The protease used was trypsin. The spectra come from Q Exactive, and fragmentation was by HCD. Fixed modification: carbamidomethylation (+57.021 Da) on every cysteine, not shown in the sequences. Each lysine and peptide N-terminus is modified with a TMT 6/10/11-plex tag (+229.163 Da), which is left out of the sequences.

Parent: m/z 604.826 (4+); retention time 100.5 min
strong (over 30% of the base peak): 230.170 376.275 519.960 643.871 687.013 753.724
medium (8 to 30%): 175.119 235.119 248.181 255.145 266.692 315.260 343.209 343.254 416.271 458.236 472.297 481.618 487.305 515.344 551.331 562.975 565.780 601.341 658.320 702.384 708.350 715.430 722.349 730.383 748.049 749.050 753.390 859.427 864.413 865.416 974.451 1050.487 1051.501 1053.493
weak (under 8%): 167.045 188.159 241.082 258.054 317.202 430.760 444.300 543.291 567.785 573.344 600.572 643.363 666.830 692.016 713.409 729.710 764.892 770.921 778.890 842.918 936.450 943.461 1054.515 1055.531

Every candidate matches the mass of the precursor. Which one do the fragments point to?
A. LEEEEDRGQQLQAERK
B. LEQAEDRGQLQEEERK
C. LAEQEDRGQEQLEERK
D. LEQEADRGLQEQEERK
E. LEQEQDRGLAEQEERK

A.

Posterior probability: 99%
Fragment assignments:
intact tag 230.17
y2(2+) 266.69
a1 315.26
b1 343.25
y1 376.28
y5(2+) 430.76
a2 444.30
b2 472.30
y10(3+) 481.62
y6(2+) 487.31
y2-NH3 515.34
y11(3+) 519.96
y7(2+) 551.33
y12(3+) 562.98
b7(2+) 565.78
a3 573.34
parent-NH3(4+) 600.57
b3 601.34
y9(2+) 643.87
b9(2+) 658.32
y15(3+) 692.02
a4 702.38
y10-NH3(2+) 713.41
y4-NH3 715.43
b10(2+) 722.35
b4 730.38
y11-NH3(2+) 770.92
b11(2+) 778.89
b12(2+) 842.92
b5 859.43
b6 974.45